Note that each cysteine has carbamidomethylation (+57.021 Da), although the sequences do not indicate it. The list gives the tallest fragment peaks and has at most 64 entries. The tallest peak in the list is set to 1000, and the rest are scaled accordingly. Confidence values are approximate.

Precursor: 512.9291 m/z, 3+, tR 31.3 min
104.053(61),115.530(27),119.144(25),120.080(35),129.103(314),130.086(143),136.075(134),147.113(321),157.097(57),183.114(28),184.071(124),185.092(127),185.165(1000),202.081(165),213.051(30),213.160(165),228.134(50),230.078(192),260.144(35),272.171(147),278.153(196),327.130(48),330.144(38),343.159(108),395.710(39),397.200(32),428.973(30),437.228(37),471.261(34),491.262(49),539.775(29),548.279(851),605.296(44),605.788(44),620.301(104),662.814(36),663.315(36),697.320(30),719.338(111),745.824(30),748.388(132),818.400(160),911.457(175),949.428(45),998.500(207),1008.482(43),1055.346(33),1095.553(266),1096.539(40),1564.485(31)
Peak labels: 104.053 (imm. M), 129.103 (y1-H2O+), 130.086 (y1-NH3+), 136.075 (imm. Y), 147.113 (y1+), 157.097 (internal PS-CO), 185.092 (internal PS), 185.165 (a2+), 202.081 (internal ND-CO), 213.160 (b2+), 228.134 (internal IN), 230.078 (internal ND), 260.144 (y2-H2O+), 278.153 (y2+), 327.130 (internal NDP), 343.159 (internal IND), 491.262 (y4+), 539.775 (y9-NH3++), 548.279 (y9++), 605.296 (internal PSYKE), 605.788 (y10++), 620.301 (y5+), 662.814 (y11++), 663.315 (y11++ 13C), 719.338 (internal PSYKEN), 748.388 (y6+), 911.457 (y7+), 998.500 (y8+), 1095.553 (y9+)
Sequences that fit:
1) VINDPSYKENVMK (confidence 0.99)
PTMs: none
Elemental formula: C67H109N17O22S
Bond coverage: 10 of 12
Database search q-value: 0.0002
Observed mass: 1535.765 Da
Order taken from the database: V1-I2, N10-V11

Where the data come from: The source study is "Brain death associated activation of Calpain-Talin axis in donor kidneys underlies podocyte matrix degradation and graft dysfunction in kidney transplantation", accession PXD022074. Sample origin: Homo sapiens. Recorded for this sample: run type: fraction series; material: kidney cortex biopsy, pooled; fraction: gel slice 13. The digest was prepared with trypsin. MS used: Q Exactive HF.